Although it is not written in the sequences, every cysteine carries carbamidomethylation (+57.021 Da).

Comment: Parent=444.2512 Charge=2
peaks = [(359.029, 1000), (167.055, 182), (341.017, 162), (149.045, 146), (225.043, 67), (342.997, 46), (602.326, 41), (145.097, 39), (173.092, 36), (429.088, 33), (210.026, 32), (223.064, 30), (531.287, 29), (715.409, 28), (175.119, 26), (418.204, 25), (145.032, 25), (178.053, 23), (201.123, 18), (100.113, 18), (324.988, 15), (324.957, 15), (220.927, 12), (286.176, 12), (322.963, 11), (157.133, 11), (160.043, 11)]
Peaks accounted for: a2 (145.10), b2 (173.09), y1 (175.12), b3 (286.18), y4 (418.20), y5 (531.29), y6 (602.33), y7 (715.41)
First choice: TALALGADR, probability 90%
Modified residues: none
Matched intensity: 11%
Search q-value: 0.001
Observed mass: 886.488 Da
Residues the ladder does not order: T1-A2, G6-D8

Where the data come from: The protein sample was treated with trypsin for digestion. Which instrument? Orbitrap Fusion. The software merged each recognised isotope cluster into one peak at charge 1.